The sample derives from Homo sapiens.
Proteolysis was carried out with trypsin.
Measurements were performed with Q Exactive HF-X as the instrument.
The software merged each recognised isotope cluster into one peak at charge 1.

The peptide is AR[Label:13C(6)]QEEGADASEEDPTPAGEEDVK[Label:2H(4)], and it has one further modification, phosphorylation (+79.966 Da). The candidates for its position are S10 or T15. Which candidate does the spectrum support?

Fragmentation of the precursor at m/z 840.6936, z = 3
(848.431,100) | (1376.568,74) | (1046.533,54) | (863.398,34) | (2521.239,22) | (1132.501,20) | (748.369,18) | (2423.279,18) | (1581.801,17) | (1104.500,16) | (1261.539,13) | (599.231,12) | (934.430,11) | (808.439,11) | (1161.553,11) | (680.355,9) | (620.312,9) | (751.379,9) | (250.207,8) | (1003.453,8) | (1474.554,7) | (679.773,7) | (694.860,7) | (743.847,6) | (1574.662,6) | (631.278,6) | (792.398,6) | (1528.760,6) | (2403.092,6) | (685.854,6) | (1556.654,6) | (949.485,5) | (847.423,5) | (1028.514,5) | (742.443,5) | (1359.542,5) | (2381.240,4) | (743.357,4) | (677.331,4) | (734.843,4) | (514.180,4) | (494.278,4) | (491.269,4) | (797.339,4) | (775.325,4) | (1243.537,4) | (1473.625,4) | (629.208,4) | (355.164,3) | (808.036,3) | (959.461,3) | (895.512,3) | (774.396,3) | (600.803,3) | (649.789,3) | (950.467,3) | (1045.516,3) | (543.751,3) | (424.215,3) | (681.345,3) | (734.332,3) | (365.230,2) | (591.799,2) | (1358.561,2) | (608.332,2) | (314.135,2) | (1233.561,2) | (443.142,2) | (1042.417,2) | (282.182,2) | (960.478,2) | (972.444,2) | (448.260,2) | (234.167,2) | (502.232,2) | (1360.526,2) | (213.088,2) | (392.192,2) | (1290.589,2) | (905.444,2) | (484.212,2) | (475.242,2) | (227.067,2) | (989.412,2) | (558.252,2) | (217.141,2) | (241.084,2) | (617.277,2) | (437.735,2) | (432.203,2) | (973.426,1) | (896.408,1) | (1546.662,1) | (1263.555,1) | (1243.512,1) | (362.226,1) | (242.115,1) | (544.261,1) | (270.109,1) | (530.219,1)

AR[Label:13C(6)]QEEGADAS[Phospho]EEDPTPAGEEDVK[Label:2H(4)], with S10 as the site. S10, not T15, is consistent with y10 at 1046.533, y11 at 1161.553 and b13 at 1474.554.

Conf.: 0.99
Interpreted peaks: internal DP 213.088, b2-NH3 217.141, b2 234.167, y2 250.207, internal DPT 314.135, internal PAGE 355.164, b3 362.226, y3 365.230, b8++ 432.203, y9++ 475.242, b4 491.269, y4 494.278, b10-H3PO4++ 502.232, internal PAGEED 599.231, b5 620.312, b12-H3PO4++ 631.278, b6 677.331, b7 748.369, y7 751.379, parent-H3PO4+++ 808.036, y8 848.431, b8 863.398, b9 934.430, y9 949.485, b10-H3PO4 1003.453, y10-H2O 1028.514, y10 1046.533, b11-H3PO4 1132.501, y11 1161.553, b12-H3PO4 1261.539, y12 1290.589, b13-H3PO4 1376.568, b14-H3PO4 1473.625, b13 1474.554, b15-H3PO4 1574.662